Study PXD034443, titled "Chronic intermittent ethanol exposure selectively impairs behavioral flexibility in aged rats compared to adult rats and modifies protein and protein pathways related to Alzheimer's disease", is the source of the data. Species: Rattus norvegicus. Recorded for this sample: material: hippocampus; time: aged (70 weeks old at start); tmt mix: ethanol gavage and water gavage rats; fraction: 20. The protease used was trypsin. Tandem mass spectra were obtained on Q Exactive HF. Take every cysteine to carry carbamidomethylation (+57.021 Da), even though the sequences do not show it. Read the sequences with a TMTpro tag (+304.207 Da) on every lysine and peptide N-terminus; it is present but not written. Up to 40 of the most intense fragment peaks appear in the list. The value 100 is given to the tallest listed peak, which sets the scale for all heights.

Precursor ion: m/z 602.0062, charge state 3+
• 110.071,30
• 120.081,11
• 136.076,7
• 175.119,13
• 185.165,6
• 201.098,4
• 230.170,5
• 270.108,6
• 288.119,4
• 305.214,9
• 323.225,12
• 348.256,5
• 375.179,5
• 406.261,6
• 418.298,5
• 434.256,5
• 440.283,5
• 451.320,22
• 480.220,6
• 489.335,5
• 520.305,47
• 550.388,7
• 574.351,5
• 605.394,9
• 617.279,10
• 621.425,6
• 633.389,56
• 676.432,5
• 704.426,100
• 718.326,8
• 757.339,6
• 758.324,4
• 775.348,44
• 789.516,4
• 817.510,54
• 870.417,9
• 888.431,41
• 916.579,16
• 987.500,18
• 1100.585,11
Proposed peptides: {"TNLALVIGTHSW(diox)R": "90%"}
Modifications: dioxidation on W12 | Formula: C74[13C]7H131N21[15N]2O23 | Monoisotopic mass: 1802.9964 Da | Mass error: +0.2 ppm | Explained intensity: 81% | Protein: Sodium/calcium exchanger 2 (Slc8a2, P48768) | Location: 680-692 | Precursor neutral mass: 1802.997 Da | Order taken from the database: S11-W12
Peak labels: b4 (704.426) | b3 (633.389) | b5 (817.510) | b2 (520.305) | y6 (775.348) | y7 (888.431) | imm. H (110.071) | y8 (987.500) | b6 (916.579) | y1 (175.119) | y9 (1100.585) | y4 (617.279) | y7-18 (870.417) | a3 (605.394) | intact tag (305.214) | y5 (718.326) | y3 (480.220) | y6-18 (757.339) | b1 (406.261) | a4 (676.432) | y2-18 (375.179) | a5 (789.516) | y6-17 (758.324)